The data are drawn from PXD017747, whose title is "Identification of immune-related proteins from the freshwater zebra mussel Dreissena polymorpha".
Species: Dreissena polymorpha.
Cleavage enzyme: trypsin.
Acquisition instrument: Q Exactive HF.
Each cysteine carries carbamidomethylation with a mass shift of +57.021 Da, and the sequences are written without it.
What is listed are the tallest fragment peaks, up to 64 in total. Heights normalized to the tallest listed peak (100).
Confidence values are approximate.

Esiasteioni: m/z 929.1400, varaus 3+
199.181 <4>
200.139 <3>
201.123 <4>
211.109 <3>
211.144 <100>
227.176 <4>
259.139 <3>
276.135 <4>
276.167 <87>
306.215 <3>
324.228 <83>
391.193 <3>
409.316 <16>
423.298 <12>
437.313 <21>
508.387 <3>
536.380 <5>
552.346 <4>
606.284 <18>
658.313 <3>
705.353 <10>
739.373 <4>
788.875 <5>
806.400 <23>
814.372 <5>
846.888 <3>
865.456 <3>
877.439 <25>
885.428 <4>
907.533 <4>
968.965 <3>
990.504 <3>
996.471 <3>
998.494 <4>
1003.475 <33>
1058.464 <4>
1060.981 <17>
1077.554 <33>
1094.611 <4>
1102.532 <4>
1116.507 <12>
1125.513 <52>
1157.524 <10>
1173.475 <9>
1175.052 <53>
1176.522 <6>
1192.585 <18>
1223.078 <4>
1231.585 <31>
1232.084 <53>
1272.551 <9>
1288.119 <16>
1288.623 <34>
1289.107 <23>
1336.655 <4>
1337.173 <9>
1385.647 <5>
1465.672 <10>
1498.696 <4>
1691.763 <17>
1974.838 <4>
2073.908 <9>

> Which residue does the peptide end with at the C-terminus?
That is arginine (R).

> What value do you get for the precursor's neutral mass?
A neutral mass of 2784.398 Da follows from (m/z − 1.00728) × 3.

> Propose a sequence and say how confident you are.
LPLLVEDASRPEGTDDSLATVSQDTR (0.90)

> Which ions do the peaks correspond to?
| m/z | ion |
|---|---|
| 276.167 | y2 |
| 391.193 | y3 |
| 606.284 | y5 |
| 705.353 | y6 |
| 806.400 | y7 |
| 877.439 | y8 |
| 1077.554 | y10 |
| 1192.585 | y11 |
| 1465.672 | y14 |
| 1691.763 | y16 |
| 1003.475 | y19++ |
| 1060.981 | y20++ |
| 1125.513 | y21++ |
| 1175.052 | y22++ |
| 1231.585 | y23++ |
| 1288.119 | y24++ |
| 1336.655 | y25++ |
| 211.144 | b2 |
| 324.228 | b3 |
| 437.313 | b4 |
| 536.380 | b5 |
| 1094.611 | b10 |
| 259.139 | y2-NH3 |
| 1116.507 | y21-H2O++ |
| 1223.078 | y23-NH3++ |
| 306.215 | b3-H2O |
| 409.316 | a4 |
| 508.387 | a5 |
| 199.181 | internal-LL-CO |
| 201.123 | internal-SL |
| 227.176 | internal-LL |
| 423.298 | internal-PLLV |
| 1232.084 | y23++ isotope |
| 1288.623 | y24++ isotope |

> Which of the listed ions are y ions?
y2, y3, y5, y6, y7, y8, y10, y11, y14, y16, y19, y20, y21, y22, y23, y24 and y25.

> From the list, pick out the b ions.
b2, b3, b4, b5 and b10.

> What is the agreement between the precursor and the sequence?
Error +7.3 ppm vs. calculated m/z 929.1332.

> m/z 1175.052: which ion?
Assignment for m/z 1175.052: y22++, i.e. the last 22 residues (VEDASRPEGTDDSLATVSQDTR), charge 2+.